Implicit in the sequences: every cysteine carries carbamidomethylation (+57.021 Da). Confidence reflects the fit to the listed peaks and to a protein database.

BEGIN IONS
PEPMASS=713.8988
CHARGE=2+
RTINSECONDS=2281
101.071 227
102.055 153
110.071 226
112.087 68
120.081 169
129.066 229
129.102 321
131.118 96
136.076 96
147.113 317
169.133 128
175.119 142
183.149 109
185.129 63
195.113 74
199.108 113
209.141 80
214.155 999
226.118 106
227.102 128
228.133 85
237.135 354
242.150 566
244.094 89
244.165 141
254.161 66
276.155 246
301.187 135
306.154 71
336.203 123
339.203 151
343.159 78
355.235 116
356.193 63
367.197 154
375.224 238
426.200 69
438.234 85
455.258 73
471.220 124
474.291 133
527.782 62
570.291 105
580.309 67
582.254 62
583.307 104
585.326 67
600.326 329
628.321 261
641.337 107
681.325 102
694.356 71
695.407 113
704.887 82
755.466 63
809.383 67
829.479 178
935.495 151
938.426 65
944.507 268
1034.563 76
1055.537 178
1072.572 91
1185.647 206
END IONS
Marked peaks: 147.113 -> y(1) +K, 276.155 -> y(2) +E, 375.224 -> y(3) +V, 474.291 -> y(4) +V, 829.479 -> y(8), 944.507 -> y(9) +D, 1072.572 -> y(10) +Q, 1185.647 -> y(11) +L, 242.150 -> b(2) +QI, 355.235 -> b(3) +L, 129.102 -> y(1)-H2O, 585.326 -> y(5)-NH3, 1055.537 -> y(10)-NH3, 527.782 -> y(10)-H2O 2+, 580.309 -> b(5)-H2O, 694.356 -> b(7)-H2O, 935.495 -> b(9)-H2O, 1034.563 -> b(10)-H2O, 101.071 -> a(1), 214.155 -> a(2), 704.887 -> precursor-H2O 2+, 228.133 -> int. QV, 244.094 -> int. QD, 343.159 -> int. DGGL, 356.193 -> int. GGLQ, 102.055 -> immonium E
Candidate sequences:
  QILQDGGLQVVEK - 99%
Calculated monoisotopic mass: 1425.7827 Da
Bonds covered: 8 of 12
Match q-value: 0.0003
Residues whose order the peaks leave open: Q1-I2, G6-Q9

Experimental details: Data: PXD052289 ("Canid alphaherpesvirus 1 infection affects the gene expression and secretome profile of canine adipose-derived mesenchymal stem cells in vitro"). This one is from Canis lupus familiaris. Conditioned DMEM low glucose collected 48 h after infection (MOI 0.5) or mock; DTT/iodoacetamide, TCA/deoxycholate precipitation, trypsin digestion; EASY-nLC 1200 2 h gradient, Q Exactive Plus DDA top12; spectral counting. Recorded for this sample: material: secretome (conditioned medium) of adipose-derived mesenchymal stem cells; medium: DMEM low glucose. The peptides come from proteins digested with trypsin. The peptides were measured on Q Exactive Plus.